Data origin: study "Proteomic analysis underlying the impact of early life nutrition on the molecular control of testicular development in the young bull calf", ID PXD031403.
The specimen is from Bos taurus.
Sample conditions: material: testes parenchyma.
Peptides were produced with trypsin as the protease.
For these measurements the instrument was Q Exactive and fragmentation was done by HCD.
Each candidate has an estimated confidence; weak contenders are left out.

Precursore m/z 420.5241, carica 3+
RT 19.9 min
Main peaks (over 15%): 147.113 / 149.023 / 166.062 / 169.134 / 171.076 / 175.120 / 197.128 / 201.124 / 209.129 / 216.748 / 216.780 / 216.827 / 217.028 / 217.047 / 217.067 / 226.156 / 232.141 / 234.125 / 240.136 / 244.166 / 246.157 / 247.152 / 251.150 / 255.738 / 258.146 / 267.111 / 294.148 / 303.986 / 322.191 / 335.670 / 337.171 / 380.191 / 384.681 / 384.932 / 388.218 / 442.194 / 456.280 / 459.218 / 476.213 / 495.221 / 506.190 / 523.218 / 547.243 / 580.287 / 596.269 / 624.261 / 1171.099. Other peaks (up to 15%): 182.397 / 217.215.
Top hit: IHEDELNDM(+15.99)K, probability 99%
Monoisotopic mass: 1258.5500 Da | Intensity explained: 29% | Bonds covered: 7 of 9 | Protein: Cell cycle progression 1 (CCPG1, A0ABI0NTR9) | Residues: 285-294 | Organism: Bos taurus | Measured neutral mass: 1258.550 Da | Order not fixed by the main ion series: I1-H2, N7-D8
Assignments: 147.11 is y1, 251.15 is b2, 294.15 is y2, 380.19 is b3, 459.22 is y4-CH4SO, 495.22 is b4, 506.19 is y4-NH3, 523.22 is y4, 596.27 is a5, 624.26 is b5